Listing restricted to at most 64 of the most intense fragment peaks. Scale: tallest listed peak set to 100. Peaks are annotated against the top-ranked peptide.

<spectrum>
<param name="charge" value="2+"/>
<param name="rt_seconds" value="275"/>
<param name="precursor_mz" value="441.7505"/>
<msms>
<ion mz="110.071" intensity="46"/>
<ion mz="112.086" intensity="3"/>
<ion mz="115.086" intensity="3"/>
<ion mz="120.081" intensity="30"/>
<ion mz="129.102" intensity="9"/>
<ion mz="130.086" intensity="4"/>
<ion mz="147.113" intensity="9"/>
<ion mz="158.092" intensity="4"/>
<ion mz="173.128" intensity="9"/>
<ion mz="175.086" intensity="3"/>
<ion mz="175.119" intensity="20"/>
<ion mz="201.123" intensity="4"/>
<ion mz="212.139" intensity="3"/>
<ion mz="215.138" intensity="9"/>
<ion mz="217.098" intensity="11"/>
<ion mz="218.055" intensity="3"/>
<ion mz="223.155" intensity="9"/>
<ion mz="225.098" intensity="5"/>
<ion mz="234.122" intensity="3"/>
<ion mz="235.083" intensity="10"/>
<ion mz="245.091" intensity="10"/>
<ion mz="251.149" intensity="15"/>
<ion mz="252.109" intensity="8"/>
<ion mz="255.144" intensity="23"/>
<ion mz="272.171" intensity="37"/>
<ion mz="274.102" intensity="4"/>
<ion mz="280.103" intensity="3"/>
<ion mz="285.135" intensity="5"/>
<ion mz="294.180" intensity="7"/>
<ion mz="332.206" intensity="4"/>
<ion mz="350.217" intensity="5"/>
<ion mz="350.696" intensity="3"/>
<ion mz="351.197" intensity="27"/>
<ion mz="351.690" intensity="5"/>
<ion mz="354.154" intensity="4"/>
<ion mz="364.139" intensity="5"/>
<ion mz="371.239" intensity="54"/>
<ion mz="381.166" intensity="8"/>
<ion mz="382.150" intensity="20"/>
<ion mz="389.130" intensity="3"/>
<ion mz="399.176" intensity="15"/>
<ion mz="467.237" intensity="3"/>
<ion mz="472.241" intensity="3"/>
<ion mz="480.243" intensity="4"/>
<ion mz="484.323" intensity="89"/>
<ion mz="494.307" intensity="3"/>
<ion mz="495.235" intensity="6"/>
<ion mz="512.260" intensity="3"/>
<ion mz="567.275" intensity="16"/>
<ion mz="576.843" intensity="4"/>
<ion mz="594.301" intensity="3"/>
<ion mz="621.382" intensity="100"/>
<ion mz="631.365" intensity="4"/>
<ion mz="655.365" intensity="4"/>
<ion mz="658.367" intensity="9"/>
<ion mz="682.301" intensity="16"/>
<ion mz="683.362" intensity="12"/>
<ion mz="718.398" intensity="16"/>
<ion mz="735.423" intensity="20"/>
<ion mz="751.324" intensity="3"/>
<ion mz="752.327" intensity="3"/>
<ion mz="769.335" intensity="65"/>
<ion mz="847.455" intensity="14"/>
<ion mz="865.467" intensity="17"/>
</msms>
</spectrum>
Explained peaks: y1 at 175.119; y2 at 272.171; y3 at 371.239; y4 at 484.323; y5 at 621.382; y6 at 735.423; b3 at 399.176; b4 at 512.260; y1-NH3 at 158.092; y2-NH3 at 255.144; y6-NH3 at 718.398; b2-NH3 at 245.091; b3-H2O at 381.166; b3-NH3 at 382.150; b4-NH3 at 495.235; b5-NH3 at 594.301; a2 at 234.122; internal HL-CO at 223.155; internal HL at 251.149; internal NH at 252.109; internal HLV at 350.217; immonium H at 110.071; immonium R-NH3 at 112.086; immonium F at 120.081
Proposed peptides:
#1 FNHLVPR, 99%
Mods: none; Precursor mass error: -0.8 ppm; Explained intensity: 62%; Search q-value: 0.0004; Neutral mass: 881.486 Da; Order taken from the database: none

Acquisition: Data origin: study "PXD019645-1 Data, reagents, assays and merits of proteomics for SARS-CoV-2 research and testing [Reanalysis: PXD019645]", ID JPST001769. Cleavage enzyme: trypsin. Instrument used: Orbitrap Fusion Lumos.